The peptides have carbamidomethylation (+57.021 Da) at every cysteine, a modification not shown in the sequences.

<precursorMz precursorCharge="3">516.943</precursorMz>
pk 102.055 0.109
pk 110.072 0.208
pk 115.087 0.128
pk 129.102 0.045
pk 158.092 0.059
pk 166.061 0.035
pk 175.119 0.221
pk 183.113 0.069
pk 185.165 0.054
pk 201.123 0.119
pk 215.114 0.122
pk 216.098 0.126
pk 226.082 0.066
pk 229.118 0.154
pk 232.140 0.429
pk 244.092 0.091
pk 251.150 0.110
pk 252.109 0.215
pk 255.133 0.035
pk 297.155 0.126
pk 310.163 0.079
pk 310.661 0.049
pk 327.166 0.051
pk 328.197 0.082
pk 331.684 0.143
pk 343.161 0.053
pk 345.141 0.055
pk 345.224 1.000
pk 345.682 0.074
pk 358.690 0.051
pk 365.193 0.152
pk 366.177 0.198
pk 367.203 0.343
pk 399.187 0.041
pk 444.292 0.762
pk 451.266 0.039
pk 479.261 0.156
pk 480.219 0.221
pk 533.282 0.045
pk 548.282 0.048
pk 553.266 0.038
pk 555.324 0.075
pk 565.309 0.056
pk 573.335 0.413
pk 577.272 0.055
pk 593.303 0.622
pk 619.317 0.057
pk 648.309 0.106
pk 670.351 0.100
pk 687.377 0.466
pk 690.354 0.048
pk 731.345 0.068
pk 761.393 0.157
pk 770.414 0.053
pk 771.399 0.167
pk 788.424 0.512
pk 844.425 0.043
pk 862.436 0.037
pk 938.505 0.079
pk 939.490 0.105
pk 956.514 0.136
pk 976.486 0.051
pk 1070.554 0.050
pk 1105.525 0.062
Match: IDIHNPATNEVIGR, 0.99
Chemical formula: C66H109N21O22
Matched intensity: 85%
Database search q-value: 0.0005
From protein: Methylmalonate-semialdehyde/malonate-semialdehyde dehydrogenase [acylating], mitochondrial (ALDH6A1, Q02252)
Location: 57-70
Taxon: Homo sapiens
Measured neutral mass: 1547.807 Da
Peak labels: 102.055 is imm. E | 110.072 is imm. H | 158.092 is y1-NH3 | 175.119 is y1 | 201.123 is a2 | 215.114 is y2-NH3 | 216.098 is TN internal | 226.082 is NE-H2O internal | 229.118 is b2 | 232.140 is y2 | 244.092 is NE internal | 251.150 is IH internal | 252.109 is HN internal | 297.155 is b5²⁺ | 328.197 is y3-NH3 | 343.161 is NEV internal | 345.141 is TNE internal | 345.224 is y3 | 345.682 is b6²⁺ | 365.193 is IHN internal | 366.177 is DIH internal | 444.292 is y4 | 451.266 is a4 | 479.261 is b4 | 480.219 is DIHN internal | 553.266 is b10²⁺ | 555.324 is y5-H2O | 565.309 is a5 | 573.335 is y5 | 593.303 is b5 | 670.351 is y6-NH3 | 687.377 is y6 | 690.354 is b6 | 761.393 is b7 | 770.414 is y7-H2O | 771.399 is y7-NH3 | 788.424 is y7 | 844.425 is b8-H2O | 862.436 is b8 | 938.505 is y9-H2O | 939.490 is y9-NH3 | 956.514 is y9 | 976.486 is b9 | 1070.554 is y10 | 1105.525 is b10

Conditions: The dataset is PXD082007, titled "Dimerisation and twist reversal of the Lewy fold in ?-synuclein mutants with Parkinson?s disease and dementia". Derived from Homo sapiens. Conditions of this sample: material: brain; extract: sarkosyl-insoluble fraction; clinical group: Parkinson's disease; method: label-free LC-MS/MS, Q Exactive Plus. Digestion of the proteins employed trypsin. These are HCD spectra.